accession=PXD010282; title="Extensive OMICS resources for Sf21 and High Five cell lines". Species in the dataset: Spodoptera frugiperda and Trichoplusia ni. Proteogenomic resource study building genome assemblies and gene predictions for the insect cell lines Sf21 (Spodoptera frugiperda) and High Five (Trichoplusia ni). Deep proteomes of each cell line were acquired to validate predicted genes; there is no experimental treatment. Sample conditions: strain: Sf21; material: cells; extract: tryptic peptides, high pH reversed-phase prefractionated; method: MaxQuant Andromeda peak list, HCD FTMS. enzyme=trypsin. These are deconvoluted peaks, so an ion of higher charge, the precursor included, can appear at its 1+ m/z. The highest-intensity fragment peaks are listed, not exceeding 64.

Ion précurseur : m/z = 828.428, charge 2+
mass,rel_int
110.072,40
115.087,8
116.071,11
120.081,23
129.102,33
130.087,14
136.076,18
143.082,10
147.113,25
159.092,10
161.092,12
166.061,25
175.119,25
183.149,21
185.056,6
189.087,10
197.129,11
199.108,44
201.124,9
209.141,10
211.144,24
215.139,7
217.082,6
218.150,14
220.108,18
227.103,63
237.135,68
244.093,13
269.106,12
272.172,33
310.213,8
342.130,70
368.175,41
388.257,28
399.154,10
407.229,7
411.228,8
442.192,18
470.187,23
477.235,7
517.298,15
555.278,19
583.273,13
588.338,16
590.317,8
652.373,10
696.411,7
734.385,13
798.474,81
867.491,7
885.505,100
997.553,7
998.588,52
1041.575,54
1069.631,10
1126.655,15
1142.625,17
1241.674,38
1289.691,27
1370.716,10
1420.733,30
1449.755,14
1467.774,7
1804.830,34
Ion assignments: [(147.113, "y1"), (218.150, "y2"), (388.257, "y4"), (517.298, "y5"), (588.338, "y6"), (798.474, "y8"), (885.505, "y9"), (998.588, "y10"), (1069.631, "y11"), (1126.655, "y12"), (1241.674, "y13"), (1370.716, "y14"), (1467.774, "y15"), (734.385, "y15^2"), (189.087, "b2"), (129.102, "y1-H2O"), (130.087, "y1-NH3"), (201.124, "y2-NH3"), (867.491, "y9-H2O"), (1449.755, "y15-H2O"), (161.092, "a2"), (244.093, "DGA internal"), (342.130, "PED internal"), (399.154, "PEDG internal"), (411.228, "PLAE internal"), (470.187, "PEDGA internal"), (583.273, "PEDGAL internal")]
Hits: {"STPEDGALSPLAEGLAK": "99%"}
PTMs: none; Molecular formula: C71H118N18O27; Explained intensity: 46%; Cleavages seen: 13 of 16; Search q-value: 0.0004; Observed mass: 1654.841 Da